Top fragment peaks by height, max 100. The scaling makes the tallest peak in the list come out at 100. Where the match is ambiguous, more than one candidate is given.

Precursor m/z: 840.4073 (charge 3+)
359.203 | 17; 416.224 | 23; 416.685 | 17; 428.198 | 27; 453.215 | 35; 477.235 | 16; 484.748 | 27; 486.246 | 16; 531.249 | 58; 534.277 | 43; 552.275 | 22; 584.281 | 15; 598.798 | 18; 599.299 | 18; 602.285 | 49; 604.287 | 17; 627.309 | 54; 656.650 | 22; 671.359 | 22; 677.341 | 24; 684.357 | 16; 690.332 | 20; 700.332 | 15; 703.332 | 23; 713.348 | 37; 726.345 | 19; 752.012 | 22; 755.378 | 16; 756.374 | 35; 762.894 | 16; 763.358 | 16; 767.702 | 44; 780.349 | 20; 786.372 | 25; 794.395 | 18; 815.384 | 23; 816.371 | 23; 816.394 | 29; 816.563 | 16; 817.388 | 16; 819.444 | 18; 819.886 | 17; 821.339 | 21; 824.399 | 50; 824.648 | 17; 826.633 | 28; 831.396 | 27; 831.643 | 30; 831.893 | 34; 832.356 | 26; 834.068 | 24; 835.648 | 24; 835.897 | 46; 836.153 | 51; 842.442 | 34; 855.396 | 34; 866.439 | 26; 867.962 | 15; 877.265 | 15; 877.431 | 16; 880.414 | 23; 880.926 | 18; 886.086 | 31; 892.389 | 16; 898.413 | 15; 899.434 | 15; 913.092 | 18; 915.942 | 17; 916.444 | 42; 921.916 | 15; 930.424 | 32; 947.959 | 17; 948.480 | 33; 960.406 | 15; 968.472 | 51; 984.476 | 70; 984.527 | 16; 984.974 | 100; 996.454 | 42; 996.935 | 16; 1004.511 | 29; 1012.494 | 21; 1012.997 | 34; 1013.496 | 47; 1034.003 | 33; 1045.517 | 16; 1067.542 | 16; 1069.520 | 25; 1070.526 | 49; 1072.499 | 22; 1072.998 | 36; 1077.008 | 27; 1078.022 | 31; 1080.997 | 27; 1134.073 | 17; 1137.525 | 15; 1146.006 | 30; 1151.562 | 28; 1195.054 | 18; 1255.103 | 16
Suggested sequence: AFYAVHAERPFYGELVEFMSR
Match confidence: very likely
Formula: C118H167N29O31S; Explained intensity: 19%; Cleavages seen: 9 of 20; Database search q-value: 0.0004; Source protein: Nucleoside diphosphate kinase (ndk, A0A444W4P1); Residues: 49-69
Fragment matches: 453.215 = b4, 534.277 = b5-18, 552.275 = b5, 713.348 = y18^3, 755.378 = b13^2, 767.702 = y19^3, 819.886 = b14^2, 880.414 = y14^2, 915.942 = y15^2, 984.476 = y16^2, 984.974 = y16^2 iso1, 1034.003 = y17^2, 1045.517 = b9, 1069.520 = y18^2

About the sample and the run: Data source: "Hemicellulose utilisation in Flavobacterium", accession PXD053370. The sample was sourced from Flavobacterium sp. F52. Sample conditions: strain: DSM2064 (UW101); material: whole cells; medium: minimal A medium with glucose. The protease here was trypsin. Analysis was carried out on Orbitrap Fusion.